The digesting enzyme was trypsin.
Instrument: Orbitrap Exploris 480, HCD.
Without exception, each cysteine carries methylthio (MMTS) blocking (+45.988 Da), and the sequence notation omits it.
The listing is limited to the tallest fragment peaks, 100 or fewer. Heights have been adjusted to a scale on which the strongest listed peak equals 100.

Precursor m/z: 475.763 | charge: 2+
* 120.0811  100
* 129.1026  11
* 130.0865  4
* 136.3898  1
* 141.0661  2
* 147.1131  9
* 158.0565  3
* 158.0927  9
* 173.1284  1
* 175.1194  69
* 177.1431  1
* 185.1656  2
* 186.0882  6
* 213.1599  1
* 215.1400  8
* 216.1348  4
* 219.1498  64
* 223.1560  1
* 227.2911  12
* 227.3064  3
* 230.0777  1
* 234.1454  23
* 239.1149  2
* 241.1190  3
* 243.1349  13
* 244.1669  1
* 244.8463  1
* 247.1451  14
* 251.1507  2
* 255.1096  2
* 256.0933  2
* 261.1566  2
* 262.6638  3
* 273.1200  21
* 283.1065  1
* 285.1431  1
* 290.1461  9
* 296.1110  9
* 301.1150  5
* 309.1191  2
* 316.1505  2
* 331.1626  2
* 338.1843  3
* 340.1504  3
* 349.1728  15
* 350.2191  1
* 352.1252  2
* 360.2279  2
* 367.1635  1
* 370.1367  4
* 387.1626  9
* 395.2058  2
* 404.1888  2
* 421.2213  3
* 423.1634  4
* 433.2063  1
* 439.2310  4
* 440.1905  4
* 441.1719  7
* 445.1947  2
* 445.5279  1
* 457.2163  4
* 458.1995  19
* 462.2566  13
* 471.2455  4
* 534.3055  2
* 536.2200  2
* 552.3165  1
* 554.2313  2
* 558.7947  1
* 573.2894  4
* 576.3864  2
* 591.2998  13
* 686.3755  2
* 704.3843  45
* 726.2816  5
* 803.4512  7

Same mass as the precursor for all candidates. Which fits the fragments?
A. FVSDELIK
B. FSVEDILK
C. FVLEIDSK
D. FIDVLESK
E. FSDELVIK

Candidate C: FVLEIDSK. Looking at matched b and y ions, we get 4 for A, 2 for B, 9 for C, 4 for D and 2 for E.

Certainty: 99%
Interpreted peaks: immonium F (120.0811); a2+ (219.1498); y6+ (704.3843); y2+ (234.1454); y3+ (349.1728); b2+ (247.1451); int LE (243.1349); y4+ (462.2566); y5+ (591.2998); y1-H2O+ (129.1026); y1+ (147.1131); int LE-CO (215.1400); y7+ (803.4512); int LEID (471.2455); y1-NH3+ (130.0865); y5-H2O+ (573.2894); y2-H2O+ (216.1348); y3-H2O+ (331.1626); int VL-CO (185.1656); y6-H2O+ (686.3755); int IDS (316.1505); b3+ (360.2279); int EIDS (445.1947); int VL (213.1599)